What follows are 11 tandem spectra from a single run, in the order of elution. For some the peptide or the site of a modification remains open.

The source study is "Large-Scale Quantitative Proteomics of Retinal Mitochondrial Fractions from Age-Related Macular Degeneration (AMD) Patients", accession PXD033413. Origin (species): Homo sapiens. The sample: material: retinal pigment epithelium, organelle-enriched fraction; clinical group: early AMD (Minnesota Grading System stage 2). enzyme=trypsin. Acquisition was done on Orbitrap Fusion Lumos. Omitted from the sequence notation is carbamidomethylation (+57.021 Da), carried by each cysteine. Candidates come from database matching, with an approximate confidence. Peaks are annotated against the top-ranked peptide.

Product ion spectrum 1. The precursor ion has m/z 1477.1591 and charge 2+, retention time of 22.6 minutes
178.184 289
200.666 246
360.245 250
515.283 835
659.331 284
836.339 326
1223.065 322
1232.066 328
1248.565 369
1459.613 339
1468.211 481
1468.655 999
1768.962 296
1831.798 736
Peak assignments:
- 515.28: y5
- 659.33: y7 +GS
- 1248.57: y13
- 1831.80: y19
- 836.34: b8
- 1468.66: precursor-NH3++
Matches:
1. ESSTESSQSAKPVSGQDTSGNTEGSPAAEK	toss-up, 60%

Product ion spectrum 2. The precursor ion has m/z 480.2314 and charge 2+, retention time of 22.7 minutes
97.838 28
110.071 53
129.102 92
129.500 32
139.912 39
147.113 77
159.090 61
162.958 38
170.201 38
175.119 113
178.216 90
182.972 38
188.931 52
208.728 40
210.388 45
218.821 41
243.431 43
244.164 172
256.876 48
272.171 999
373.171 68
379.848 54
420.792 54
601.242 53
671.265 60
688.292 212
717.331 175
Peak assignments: none
Matches: no reliable match

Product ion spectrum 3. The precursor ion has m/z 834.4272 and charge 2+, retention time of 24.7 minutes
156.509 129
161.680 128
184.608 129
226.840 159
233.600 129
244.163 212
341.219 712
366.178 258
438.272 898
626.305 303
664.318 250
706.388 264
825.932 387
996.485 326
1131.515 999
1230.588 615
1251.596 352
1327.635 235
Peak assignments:
- 244.16: y2 +PK
- 341.22: y3 +P
- 438.27: y4 +P
- 366.18: b3 +EVH
- 1131.52: b9
- 1230.59: b10 +V
- 1327.64: b11 +P
- 664.32: b11++
Matches:
1. EVHHDIREDVPPPK	very likely, 90%
Monoisotopic mass: 1666.8427 Da
Intensity explained: 64%
Bond coverage: 5 of 13
Organism: Homo sapiens

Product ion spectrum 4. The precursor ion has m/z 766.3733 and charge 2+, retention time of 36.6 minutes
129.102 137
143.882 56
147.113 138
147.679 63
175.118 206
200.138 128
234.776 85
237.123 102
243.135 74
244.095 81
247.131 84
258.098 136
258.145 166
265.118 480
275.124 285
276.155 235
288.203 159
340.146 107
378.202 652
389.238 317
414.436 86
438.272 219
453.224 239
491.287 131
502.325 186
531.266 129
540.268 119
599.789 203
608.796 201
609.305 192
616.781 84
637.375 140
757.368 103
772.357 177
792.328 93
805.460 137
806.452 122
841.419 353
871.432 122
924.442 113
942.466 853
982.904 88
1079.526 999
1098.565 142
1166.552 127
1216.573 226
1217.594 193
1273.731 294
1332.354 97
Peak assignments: none
Matches: unassigned

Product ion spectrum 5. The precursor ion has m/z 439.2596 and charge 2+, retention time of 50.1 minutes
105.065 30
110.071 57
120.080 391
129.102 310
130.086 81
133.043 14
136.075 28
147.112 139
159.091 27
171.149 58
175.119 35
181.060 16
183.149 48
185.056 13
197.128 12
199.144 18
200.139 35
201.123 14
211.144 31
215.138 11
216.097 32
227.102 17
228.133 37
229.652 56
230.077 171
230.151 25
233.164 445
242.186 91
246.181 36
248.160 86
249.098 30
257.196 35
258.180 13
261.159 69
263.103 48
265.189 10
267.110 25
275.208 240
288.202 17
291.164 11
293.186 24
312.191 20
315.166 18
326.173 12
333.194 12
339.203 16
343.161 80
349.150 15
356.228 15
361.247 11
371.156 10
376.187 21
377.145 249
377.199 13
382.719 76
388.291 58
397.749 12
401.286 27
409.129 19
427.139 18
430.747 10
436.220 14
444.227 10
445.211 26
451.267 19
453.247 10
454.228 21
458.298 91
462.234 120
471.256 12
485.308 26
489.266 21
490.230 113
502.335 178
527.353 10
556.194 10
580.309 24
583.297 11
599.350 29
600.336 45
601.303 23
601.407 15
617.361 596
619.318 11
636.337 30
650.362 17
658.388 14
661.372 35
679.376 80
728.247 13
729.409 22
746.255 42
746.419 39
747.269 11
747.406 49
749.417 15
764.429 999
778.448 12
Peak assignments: none
Matches: no reliable match

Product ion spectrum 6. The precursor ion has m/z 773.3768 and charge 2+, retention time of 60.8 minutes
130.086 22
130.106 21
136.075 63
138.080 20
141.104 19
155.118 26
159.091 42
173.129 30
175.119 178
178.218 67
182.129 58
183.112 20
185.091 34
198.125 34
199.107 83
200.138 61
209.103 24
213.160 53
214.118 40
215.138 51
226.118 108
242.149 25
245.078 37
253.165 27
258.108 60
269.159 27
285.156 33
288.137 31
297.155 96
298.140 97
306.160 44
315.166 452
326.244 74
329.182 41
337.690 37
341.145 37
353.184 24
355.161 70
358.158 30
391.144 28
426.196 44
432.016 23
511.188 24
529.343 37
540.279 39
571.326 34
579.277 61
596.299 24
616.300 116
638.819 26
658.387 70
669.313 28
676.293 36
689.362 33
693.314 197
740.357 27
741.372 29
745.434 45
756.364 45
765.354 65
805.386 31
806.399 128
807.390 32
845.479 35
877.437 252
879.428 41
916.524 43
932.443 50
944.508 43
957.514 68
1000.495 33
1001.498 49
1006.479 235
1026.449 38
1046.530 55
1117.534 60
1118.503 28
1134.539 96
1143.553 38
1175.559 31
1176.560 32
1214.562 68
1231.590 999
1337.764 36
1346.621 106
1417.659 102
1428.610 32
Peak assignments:
- 175.12: y1 +R
- 306.16: y2 +M
- 579.28: y4 +CL
- 693.31: y5 +N
- 806.40: y6 +I
- 877.44: y7 +A
- 1006.48: y8 +E
- 1134.54: y9 +Q
- 1231.59: y10 +P
- 616.30: y10++
- 1346.62: y11 +D
- 1417.66: y12 +A
- 200.14: b2 +KA
- 315.17: b3 +D
- 540.28: b5 +PQ
- 669.31: b6 +E
- 740.36: b7 +A
- 676.29: y5-NH3
- 1214.56: y10-NH3
- 182.13: b2-H2O
- 183.11: b2-NH3
- 297.16: b3-H2O
- 298.14: b3-NH3
- 198.13: internal PQ-CO
- 226.12: internal PQ
- 258.11: internal QE
- 341.15: internal DPQ
- 355.16: internal PQE
- 426.20: internal PQEA
Matches:
1. KADPQEAINCLMR	near certain, 99%
Monoisotopic mass: 1544.7439 Da
Intensity explained: 63%
Bond coverage: 11 of 12
Organism: Homo sapiens

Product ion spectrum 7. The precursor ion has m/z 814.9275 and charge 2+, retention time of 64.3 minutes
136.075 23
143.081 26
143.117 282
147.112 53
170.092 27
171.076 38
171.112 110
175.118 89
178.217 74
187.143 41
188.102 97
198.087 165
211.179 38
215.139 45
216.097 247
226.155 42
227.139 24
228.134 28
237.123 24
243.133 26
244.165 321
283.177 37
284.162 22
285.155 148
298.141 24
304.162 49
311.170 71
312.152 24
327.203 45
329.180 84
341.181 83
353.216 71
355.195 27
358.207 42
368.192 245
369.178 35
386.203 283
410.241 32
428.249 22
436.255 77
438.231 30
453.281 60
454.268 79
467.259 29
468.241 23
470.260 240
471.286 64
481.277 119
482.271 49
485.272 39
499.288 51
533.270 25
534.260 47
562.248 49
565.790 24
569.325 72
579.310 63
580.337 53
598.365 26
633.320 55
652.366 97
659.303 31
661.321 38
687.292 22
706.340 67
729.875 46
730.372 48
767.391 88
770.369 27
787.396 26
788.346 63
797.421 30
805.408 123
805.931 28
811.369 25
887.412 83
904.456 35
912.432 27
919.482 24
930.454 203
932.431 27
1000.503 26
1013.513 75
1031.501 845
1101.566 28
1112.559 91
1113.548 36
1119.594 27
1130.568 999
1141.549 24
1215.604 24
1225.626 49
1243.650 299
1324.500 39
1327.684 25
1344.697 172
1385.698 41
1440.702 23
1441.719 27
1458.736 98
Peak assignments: none
Matches: no confident match

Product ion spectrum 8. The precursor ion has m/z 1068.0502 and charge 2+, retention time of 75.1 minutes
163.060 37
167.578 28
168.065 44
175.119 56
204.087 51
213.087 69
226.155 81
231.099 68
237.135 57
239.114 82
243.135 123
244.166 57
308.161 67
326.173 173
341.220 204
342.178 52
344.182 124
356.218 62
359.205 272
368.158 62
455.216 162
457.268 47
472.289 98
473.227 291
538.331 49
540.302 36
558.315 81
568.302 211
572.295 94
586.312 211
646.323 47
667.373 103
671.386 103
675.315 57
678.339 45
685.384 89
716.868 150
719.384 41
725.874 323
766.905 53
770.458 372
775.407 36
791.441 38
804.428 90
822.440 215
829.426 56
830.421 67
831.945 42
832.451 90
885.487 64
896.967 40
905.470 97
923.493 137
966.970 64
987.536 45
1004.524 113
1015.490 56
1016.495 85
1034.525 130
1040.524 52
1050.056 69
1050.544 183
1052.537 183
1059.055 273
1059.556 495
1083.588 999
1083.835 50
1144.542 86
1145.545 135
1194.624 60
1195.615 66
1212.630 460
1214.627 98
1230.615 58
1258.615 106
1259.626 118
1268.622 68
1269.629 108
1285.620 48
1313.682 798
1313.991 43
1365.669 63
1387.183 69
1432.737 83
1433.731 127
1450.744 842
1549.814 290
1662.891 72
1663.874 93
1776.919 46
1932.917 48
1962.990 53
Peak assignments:
- 175.12: y1 +R
- 359.21: y3 +PS
- 472.29: y4 +L
- 671.39: y6 +AQ
- 770.46: y7 +V
- 885.49: y8 +D
- 1083.59: y10 +PT
- 1212.63: y11 +E
- 1313.68: y12 +T
- 1450.74: y13 +H
- 725.87: y13++
- 1549.81: y14 +V
- 775.41: y14++
- 1662.89: y15 +L
- 831.95: y15++
- 231.10: b2 +ET
- 344.18: b3 +I
- 473.23: b4 +E
- 586.31: b5 +L
- 685.38: b6 +V
- 822.44: b7 +H
- 923.49: b8 +T
- 1052.54: b9 +E
- 1365.67: b12 +PTD
- 1776.92: b16
- 342.18: y3-NH3
- 1194.62: y11-H2O
- 1195.62: y11-NH3
- 1432.74: y13-H2O
- 1433.73: y13-NH3
- 716.87: y13-H2O++
- 766.91: y14-NH3++
- 213.09: b2-H2O
- 326.17: b3-H2O
- 455.22: b4-H2O
- 568.30: b5-H2O
- 667.37: b6-H2O
- 804.43: b7-H2O
- 905.47: b8-H2O
- 1034.53: b9-H2O
- 558.32: a5
- 1059.06: precursor-H2O++
- 1059.56: precursor-NH3++
- 237.14: internal VH
- 239.11: internal HT
- 243.14: internal IE
- 356.22: internal IEL
- 368.16: internal HTE
- 457.27: internal TIEL
Matches:
1. ETIELVHTEPTDVAQLPSR	near certain, 99%
Monoisotopic mass: 2134.0906 Da
Intensity explained: 75%
Bond coverage: 14 of 18
Organism: Homo sapiens
Likely co-fragmented peptide: FRLEAPDADELPKGEFDPGQDTYQHPPK [z=3] - y2 244.17, y3 341.22, b7 829.43, b9 1015.49, b10 1144.54

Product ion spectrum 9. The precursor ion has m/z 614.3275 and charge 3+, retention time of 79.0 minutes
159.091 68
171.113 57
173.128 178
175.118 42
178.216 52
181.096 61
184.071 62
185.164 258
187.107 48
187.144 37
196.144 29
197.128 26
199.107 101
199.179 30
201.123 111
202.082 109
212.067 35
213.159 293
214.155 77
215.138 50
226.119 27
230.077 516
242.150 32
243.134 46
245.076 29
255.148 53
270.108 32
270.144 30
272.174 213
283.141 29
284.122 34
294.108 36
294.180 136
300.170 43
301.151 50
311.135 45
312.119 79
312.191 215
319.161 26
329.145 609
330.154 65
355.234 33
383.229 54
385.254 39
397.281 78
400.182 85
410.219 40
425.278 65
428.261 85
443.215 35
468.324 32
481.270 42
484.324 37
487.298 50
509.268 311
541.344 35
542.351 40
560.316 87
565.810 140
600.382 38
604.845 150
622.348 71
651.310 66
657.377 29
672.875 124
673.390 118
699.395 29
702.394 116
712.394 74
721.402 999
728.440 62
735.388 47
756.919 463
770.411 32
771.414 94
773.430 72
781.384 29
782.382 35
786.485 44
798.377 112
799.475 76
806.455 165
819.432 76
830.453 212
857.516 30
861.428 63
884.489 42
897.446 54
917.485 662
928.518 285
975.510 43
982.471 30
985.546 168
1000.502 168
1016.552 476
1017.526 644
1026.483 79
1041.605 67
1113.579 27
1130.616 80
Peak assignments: none
Matches: not identified
Seems to contain ions of: VLVSGASMVLPR [z=2] - y1 175.12, b2 213.16, y2 272.17, y3 385.25, y4 484.32, y6 702.39, y7 773.43, y8 830.45, y9 917.49, y10 1016.55

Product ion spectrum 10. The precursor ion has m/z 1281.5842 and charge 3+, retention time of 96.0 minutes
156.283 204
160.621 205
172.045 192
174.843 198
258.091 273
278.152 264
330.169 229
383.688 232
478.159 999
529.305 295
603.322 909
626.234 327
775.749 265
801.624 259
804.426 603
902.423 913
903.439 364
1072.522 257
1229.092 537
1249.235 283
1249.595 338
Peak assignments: none
Matches: no peptide assigned

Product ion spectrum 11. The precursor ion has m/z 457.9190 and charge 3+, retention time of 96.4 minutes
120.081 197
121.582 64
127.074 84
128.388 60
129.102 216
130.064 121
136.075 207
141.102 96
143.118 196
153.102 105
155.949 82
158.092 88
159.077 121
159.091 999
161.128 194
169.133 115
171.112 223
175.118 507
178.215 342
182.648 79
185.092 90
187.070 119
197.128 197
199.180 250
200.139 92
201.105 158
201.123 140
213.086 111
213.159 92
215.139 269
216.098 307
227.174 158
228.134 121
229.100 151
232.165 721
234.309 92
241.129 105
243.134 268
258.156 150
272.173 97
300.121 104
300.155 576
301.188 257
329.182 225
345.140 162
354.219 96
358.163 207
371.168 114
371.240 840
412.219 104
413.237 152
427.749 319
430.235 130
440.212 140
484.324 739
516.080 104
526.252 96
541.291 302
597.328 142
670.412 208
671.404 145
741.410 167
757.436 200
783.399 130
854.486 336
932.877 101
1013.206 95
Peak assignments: none
Matches: none found